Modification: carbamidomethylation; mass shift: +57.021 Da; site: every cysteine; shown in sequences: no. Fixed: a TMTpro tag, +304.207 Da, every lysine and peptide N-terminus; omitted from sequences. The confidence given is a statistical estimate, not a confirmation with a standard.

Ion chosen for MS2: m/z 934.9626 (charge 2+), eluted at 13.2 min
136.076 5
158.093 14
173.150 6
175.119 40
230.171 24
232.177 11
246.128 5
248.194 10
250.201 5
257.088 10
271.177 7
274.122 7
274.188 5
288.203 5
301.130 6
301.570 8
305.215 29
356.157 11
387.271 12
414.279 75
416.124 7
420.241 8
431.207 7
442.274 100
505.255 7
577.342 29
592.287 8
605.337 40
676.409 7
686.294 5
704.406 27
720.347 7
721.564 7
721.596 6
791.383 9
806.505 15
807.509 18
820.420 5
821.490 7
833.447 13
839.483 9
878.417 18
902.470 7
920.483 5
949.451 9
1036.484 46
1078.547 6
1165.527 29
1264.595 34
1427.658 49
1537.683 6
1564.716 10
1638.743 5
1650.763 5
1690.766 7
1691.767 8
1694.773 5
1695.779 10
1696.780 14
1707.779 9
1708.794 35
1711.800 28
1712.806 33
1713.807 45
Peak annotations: {"imm Y": 136.076, "y(1)-NH3": 158.093, "y(1)": 175.119, "int(CL-CO)": 246.128, "y(2)-NH3": 271.177, "int(CL)": 274.122, "y(2)": 288.203, "intact tag": 305.215, "a(1)": 414.279, "y(3)-NH3": 431.207, "b(1)": 442.274, "y(4)": 505.255, "a(2)": 577.342, "y(5)": 592.287, "b(2)": 605.337, "a(3)": 676.409, "b(3)": 704.406, "y(6)": 720.347, "y(7)": 791.383, "b(4)": 833.447, "y(8)": 878.417, "b(5)-H2O": 902.470, "b(5)": 920.483, "y(9)": 949.451, "y(10)": 1036.484, "b(7)": 1078.547, "y(11)": 1165.527, "y(12)": 1264.595, "y(13)": 1427.658, "b(12)-NH3": 1564.716}
Suggested sequence: HYVESASAQSGCLR
Posterior probability: 99%
Mods: only the fixed ones
Matched intensity: 62%
From protein: N-terminal EF-hand calcium-binding protein 1 (Necab1, Q9ESB5)
Protein positions: 274-287

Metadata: The sample derives from Rattus norvegicus. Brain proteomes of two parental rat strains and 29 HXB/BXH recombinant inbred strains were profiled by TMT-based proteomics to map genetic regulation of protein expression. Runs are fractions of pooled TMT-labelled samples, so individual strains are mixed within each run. Conditions of this sample: material: whole brain. The digest was prepared with trypsin. These are HCD spectra acquired on Orbitrap Fusion.